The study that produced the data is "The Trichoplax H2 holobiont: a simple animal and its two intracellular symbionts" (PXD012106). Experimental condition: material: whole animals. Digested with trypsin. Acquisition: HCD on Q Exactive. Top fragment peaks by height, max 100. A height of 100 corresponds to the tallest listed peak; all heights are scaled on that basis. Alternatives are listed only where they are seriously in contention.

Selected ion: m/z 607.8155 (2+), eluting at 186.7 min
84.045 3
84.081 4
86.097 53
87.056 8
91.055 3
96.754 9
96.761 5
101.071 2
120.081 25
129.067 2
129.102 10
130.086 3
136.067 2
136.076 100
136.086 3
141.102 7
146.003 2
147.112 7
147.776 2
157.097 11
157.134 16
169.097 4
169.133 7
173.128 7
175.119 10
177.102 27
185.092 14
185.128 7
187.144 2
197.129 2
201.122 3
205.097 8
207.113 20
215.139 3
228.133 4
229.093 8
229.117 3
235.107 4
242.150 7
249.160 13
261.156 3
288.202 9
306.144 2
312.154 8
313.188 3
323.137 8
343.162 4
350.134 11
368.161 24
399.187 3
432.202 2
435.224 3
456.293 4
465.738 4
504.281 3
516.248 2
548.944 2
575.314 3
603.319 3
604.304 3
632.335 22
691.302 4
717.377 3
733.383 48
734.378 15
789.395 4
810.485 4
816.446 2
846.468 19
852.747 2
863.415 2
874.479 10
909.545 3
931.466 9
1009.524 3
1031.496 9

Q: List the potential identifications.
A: SPVDVLNEVDK (0.90)

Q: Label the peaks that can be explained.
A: immonium L/I = 86.097; b2 = 185.092; a2 = 157.097; y1-H2O = 129.102; y8 = 931.466; immonium N = 87.056; y1 = 147.112; immonium K-NH3 = 84.081; y6 = 717.377; immonium E-H2O = 84.045; b4 = 399.187; y1-NH3 = 130.086; y7 = 816.446
Probably mixed in: GFYLTGASELR (2+), giving y1 = 175.119; b2 = 205.097; y2 = 288.202; b3 = 368.161; y5 = 575.314; y6 = 632.335; y7 = 733.383; y8 = 846.468; y9 = 1009.524